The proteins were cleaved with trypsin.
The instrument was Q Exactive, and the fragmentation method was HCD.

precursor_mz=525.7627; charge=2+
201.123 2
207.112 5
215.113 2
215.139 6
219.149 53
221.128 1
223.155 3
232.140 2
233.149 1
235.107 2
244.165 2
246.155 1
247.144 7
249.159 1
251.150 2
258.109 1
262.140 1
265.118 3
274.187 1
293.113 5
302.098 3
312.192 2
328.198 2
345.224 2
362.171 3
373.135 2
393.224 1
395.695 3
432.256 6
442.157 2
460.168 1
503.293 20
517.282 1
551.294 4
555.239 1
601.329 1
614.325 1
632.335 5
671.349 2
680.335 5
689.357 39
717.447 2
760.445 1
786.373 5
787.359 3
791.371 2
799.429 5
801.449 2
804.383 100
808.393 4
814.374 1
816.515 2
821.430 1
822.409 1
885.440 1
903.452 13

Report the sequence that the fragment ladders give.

Precursor record: m/z 525.7627 | charge 2+ | neutral mass 1049.511 Da.

y series read C-terminus first; origin at water plus a proton (19.018):
y2 232.140: +213.122 = a gap consistent with G + R, or N + V
y3 345.224: +113.084 = L/I
y4 432.256: +87.032 = S
y5 503.293: +71.037 = A
y6 632.335: +129.042 = E
y7 689.357: +57.022 = G
y8 804.383: +115.026 = D
y9 903.452: +99.069 = V
Going from the last y ion to the whole peptide (MH+): 147.07 = F

b series, N-terminal end first, starting from the mass of a proton (1.007):
b2 247.144: +246.137 = a gap consistent with F + V
b3 362.171: +115.027 = D

These singly charged ions give only part of the sequence: FVDGEASL[213.122]. L = Leu or Ile.

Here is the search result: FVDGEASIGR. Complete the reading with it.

213.122 = GR (calculated 213.123)
The peptide's calculated mass is 1049.514 Da.

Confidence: confident, 99%
Fragment annotation: 201.123 (int. SI); 215.113 (y2-NH3); 219.149 (a2); 232.140 (y2); 247.144 (b2); 258.109 (int. GEA); 302.098 (int. DGE); 328.198 (y3-NH3); 345.224 (y3); 362.171 (b3); 373.135 (int. DGEA); 432.256 (y4); 503.293 (y5); 614.325 (y6-H2O); 632.335 (y6); 671.349 (y7-H2O); 689.357 (y7); 786.373 (y8-H2O); 787.359 (y8-NH3); 804.383 (y8); 885.440 (y9-H2O); 903.452 (y9)